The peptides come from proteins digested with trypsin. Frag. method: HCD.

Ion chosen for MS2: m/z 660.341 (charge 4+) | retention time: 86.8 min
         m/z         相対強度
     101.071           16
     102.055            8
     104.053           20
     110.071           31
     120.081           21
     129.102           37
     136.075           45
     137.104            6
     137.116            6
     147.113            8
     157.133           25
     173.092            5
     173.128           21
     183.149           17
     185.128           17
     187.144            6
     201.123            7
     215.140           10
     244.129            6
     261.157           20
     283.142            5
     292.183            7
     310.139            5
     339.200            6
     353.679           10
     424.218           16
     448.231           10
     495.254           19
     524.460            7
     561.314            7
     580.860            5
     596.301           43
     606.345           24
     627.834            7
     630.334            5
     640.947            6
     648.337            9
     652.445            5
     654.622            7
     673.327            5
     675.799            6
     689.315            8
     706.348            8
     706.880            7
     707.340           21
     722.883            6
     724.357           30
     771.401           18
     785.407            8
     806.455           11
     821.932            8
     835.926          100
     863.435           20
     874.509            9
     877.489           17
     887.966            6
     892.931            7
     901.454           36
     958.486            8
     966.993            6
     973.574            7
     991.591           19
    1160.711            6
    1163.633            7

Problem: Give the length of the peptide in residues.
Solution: Residue count: 22.

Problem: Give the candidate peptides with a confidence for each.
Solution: RQYLSTNLVSHIEEMLQTAYNK
ID confidence: confident, 99%

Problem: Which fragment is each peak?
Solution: Q immonium 101.071; E immonium 102.055; M immonium 104.053; H immonium 110.071; y1-H2O 129.102; Y immonium 136.075; y1 147.113; TA internal 173.092; LS-CO internal 173.128; LS internal 201.123; y2-NH3 244.129; y2 261.157; y6-H2O^2 353.679; y3 424.218; b3 448.231; y4 495.254; b4 561.314; y5 596.301; b5-H2O 630.334; b5 648.337; y6-H2O 706.348; b12^2 706.880; y6-NH3 707.340; y6 724.357; b13^2 771.401; y20^3 785.407; b14^2 835.926; b7 863.435; b15-NH3^2 892.931; b15^2 901.454

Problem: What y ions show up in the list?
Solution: y1, y2, y3, y4, y5, y6 and y20.

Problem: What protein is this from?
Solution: General transcription factor IIH subunit 1 (GTF2H1, P32780), residues 514 to 535.